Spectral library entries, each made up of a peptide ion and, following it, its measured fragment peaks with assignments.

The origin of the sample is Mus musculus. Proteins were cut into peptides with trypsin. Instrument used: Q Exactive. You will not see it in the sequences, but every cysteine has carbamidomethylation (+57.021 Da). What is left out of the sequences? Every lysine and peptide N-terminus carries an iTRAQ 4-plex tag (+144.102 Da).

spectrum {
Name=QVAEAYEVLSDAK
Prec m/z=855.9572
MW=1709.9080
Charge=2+
110.071  9
120.081  6
136.076  15 "immonium Y"
145.108  47 "intact tag"
156.076  6
158.092  4
159.091  5
162.135  5
163.119  6
175.119  18
178.211  8
201.087  6 "internal AE"
201.123  5 "internal LS"
207.112  3 "internal AY-CO"
227.102  5
228.183  6
230.197  5
235.107  6 "internal AY"
245.173  15 "a1+"
256.144  5
258.193  7
272.124  5 "internal AEA"
273.167  56 "b1+"
284.139  4
286.151  4
291.215  49 "y1+"
293.112  8 "internal YE"
303.177  19
327.215  4
344.240  11 "a2+"
362.252  100 "y2+"
364.150  5 "internal EAY"
372.236  26 "b2+"
373.219  6
383.155  3
392.180  3 "internal YEV"
443.273  26 "b3+"
463.215  4 "internal AYEV"
470.344  5
477.277  9 "y3+"
501.282  3
525.314  3
544.322  4 "a4+"
555.288  3 "b4-NH3+"
564.311  22 "y4+"
572.316  31 "b4+"
615.352  4
643.353  27 "b5+"
677.396  19 "y5+"
716.334  4
776.463  9 "y6+"
806.417  10 "b6+"
839.433  3
866.484  5
905.504  7 "y7+"
907.453  3
911.532  6
935.460  14 "b7+"
998.563  6
1031.541  5
1068.574  5 "y8+"
1139.607  5 "y9+"
1268.621  3
1566.796  6
}
Confidence: 99%

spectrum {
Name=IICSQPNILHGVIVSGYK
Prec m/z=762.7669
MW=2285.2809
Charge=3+
101.071  11 "immonium Q"
110.071  90 "immonium H"
120.081  11
133.043  19 "immonium C(cam)"
136.076  15 "immonium Y"
145.109  61 "intact tag"
163.119  33
167.082  12
175.119  10
184.108  15 "internal PN-CO"
195.088  33 "internal HG"
212.103  60 "internal PN"
230.198  21 "a1+"
251.150  11 "internal LH"
258.193  52 "b1+"
270.181  10 "internal GVI"
274.122  10 "internal IC"
276.146  14
291.215  84 "y1+"
294.156  23 "internal HGV"
308.172  12 "internal LHG"
325.187  27 "internal PNI"
371.277  29 "b2+"
376.129  12 "internal CSQ"
386.252  37
390.283  10
392.698  15
407.240  22 "internal LHGV"
440.299  18
454.278  31 "y2+"
456.293  13
503.314  10 "a3+"
505.326  19
511.300  50 "y3+"
531.309  34 "b3+"
533.321  76
534.248  12
535.794  13
539.268  10
552.323  11 "y9++"
598.333  97 "y4+"
600.331  19 "b4-H2O+"
617.359  11
618.341  20 "b4+"
632.350  9 "internal PNILHG"
635.367  22
647.330  18
664.362  22
680.356  28
686.339  10
689.375  14 "b11++"
697.401  57 "y5+"
718.405  13 "a5+"
728.389  40 "b5-H2O+"
746.400  100 "b5+"
810.486  42 "y6+"
909.556  14 "y7+"
957.496  36 "b7+"
966.576  53 "y8+"
984.479  10
1070.581  19 "b8+"
1103.634  30 "y9+"
1228.590  16
1382.698  11
}
Confidence: 99%

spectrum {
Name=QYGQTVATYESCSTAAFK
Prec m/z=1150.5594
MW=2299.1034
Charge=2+
136.076  19 "immonium Y"
145.108  59 "intact tag"
162.135  13
175.119  16
178.212  6
231.158  8
237.123  9 "internal TY-CO"
242.113  7
245.173  29 "a1+"
248.070  7 "internal SC"
259.152  22
261.123  6
265.118  8 "internal TY"
273.168  94 "b1+"
291.215  92 "y1+"
293.113  12 "internal YE"
318.145  7
331.209  13
349.150  6 "internal YGQ"
389.181  18
408.235  7 "a2+"
428.262  7
436.231  25 "b2+"
437.282  6
438.283  100 "y2+"
455.263  7
465.197  8 "internal ATYE"
471.232  10
472.288  94
488.253  7
493.253  33 "b3+"
509.320  68 "y3+"
510.280  19
576.289  8
580.358  45 "y4+"
593.316  24 "a4+"
604.287  9 "b4-NH3+"
621.311  82 "b4+"
676.352  6
677.338  7
678.326  19
681.405  22 "y5+"
687.322  7
694.367  11 "a5+"
704.349  69 "b5-H2O+"
719.384  10
722.360  43 "b5+"
760.378  6
768.437  20 "y6+"
777.402  6
793.436  8 "a6+"
803.417  29 "b6-H2O+"
804.408  14 "b6-NH3+"
821.427  30 "b6+"
875.437  7 "b7-NH3+"
892.465  25 "b7+"
928.470  13 "y7+"
975.502  19 "b8-H2O+"
993.515  9 "b8+"
1015.500  25 "y8+"
1144.540  11 "y9+"
1307.606  7 "y10+"
1408.649  6 "y11+"
1479.692  11 "y12+"
}
Confidence: 99%

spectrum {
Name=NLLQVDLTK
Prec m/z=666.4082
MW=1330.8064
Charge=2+
110.071  52
120.081  31
136.076  7
145.108  40 "intact tag"
158.092  7
175.119  31
179.093  7
197.103  9
200.139  11 "internal QV-CO"
225.098  17
228.134  12 "internal QV"
228.182  9
231.157  15 "a1+"
242.150  10 "internal LQ"
259.152  100 "b1+"
288.203  27
291.215  98 "y1+"
325.150  6
341.218  10 "internal LQV"
343.161  10 "internal QVD"
344.241  27 "a2+"
372.236  97 "b2+"
374.253  7 "y2-H2O+"
392.263  91 "y2+"
402.211  7
440.299  8
446.272  7
456.246  6 "internal LQVD"
457.326  25 "a3+"
485.252  10
485.320  63 "b3+"
487.337  8 "y3-H2O+"
502.348  10
503.258  11
505.347  99 "y3+"
583.331  5
585.386  8 "a4+"
588.224  7
598.332  6
613.379  52 "b4+"
616.342  12
620.374  67 "y4+"
627.382  27
685.361  16
703.375  15
712.448  10 "b5+"
714.415  22
715.418  27
719.443  53 "y5+"
753.437  16
827.475  24 "b6+"
829.490  16 "y6-H2O+"
830.476  33 "y6-NH3+"
847.501  39 "y6+"
851.470  7
852.478  8
868.463  17
883.464  6
939.508  6
960.585  33 "y7+"
981.547  8
1073.670  15 "y8+"
1170.691  8
1187.715  34
}
Confidence: 99%

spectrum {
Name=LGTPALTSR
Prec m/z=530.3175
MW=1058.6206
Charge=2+
101.071  8
110.071  23
136.076  11
145.108  73 "intact tag"
158.092  9 "y1-NH3+"
163.119  27
175.119  42 "y1+"
188.150  12
216.145  14
216.183  7
228.183  8
230.198  16 "a1+"
240.098  7
244.177  12
246.156  30
258.193  17 "b1+"
272.172  7
291.214  61
317.193  8
327.169  8 "internal GTPA"
357.262  13
372.237  9
374.252  12
388.266  8 "a3+"
392.262  9
398.252  19 "b3-H2O+"
404.298  11
405.257  19
416.263  10 "b3+"
420.274  10
447.269  14
449.284  17
486.305  19
497.803  62
503.332  7
508.309  6
516.289  19
521.313  9 "precursor-H2O++"
534.301  9
584.350  12 "b5+"
600.347  9
612.348  20
614.363  20
618.430  7
629.372  7
631.400  6
644.374  46 "y6+"
645.322  8
645.387  8
708.367  6
733.396  13
737.395  9
742.423  20
758.414  8
779.463  12
802.443  53 "y8+"
816.435  32
844.528  17
850.495  32
871.501  11
897.509  8
914.488  12
915.520  100
961.437  13
}
Confidence: 99%

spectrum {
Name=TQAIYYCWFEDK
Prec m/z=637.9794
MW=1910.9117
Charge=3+
110.071  12
120.081  31 "immonium F"
130.065  11
132.081  7
133.043  19 "immonium C(cam)"
136.076  76 "immonium Y"
145.109  21 "intact tag"
159.092  79 "immonium W"
175.119  13
181.097  8
199.181  7
207.138  6
239.114  6
246.157  7 "b1+"
258.193  6
273.168  6
278.175  17
289.134  6
291.215  87 "y1+"
308.186  7
319.122  11 "internal CW-CO"
347.118  5 "internal CW"
374.157  8
374.216  17 "b2+"
379.223  22
381.151  6
406.242  35 "y2+"
416.261  6
417.257  8 "a3+"
422.255  6
444.257  16
445.253  91 "b3+"
447.232  6
461.247  6
462.281  6
496.300  6
517.273  20 "y3-H2O+"
530.343  13 "a4+"
535.284  40 "y3+"
553.322  7
558.337  100 "b4+"
560.313  11
565.304  5
574.331  6
581.318  8
642.333  7
649.383  8
666.349  6
673.401  6
682.354  52 "y4+"
689.360  14
693.405  9 "a5+"
711.350  5
721.401  58 "b5+"
793.422  14
802.446  12
868.433  17 "y5+"
874.496  5
884.465  11 "b6+"
906.412  24
927.464  8
953.486  11
998.502  5
1019.492  10
}
Confidence: 99%